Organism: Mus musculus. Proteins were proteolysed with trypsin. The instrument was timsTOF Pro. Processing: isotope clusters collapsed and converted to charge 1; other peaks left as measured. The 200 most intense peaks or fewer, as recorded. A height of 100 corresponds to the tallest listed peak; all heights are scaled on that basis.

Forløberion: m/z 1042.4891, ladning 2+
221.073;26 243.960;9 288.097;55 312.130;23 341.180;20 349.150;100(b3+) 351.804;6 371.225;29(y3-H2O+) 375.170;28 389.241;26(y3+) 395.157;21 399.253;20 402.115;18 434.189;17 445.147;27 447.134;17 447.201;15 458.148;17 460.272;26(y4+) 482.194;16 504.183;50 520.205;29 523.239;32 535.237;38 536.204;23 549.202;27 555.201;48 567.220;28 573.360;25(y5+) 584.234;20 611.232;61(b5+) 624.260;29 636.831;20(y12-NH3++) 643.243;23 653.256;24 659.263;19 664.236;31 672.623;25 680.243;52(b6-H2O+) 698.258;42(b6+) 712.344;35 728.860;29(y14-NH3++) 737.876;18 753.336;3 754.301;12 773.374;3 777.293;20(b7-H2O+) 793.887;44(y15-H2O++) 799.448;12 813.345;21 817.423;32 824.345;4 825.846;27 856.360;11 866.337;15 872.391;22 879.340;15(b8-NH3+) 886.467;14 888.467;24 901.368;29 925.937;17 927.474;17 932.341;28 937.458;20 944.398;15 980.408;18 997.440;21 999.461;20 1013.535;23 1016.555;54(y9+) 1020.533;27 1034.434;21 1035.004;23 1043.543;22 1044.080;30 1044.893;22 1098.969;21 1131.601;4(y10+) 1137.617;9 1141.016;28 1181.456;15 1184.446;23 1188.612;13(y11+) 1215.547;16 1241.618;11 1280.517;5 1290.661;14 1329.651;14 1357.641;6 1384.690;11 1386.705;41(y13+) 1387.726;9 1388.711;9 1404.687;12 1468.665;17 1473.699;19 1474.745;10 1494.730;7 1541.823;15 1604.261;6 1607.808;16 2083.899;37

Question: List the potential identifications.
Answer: SFNMMSPTGDNSELLAEIK
How sure: firm
Alternatives: none in contention

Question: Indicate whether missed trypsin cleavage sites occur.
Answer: None.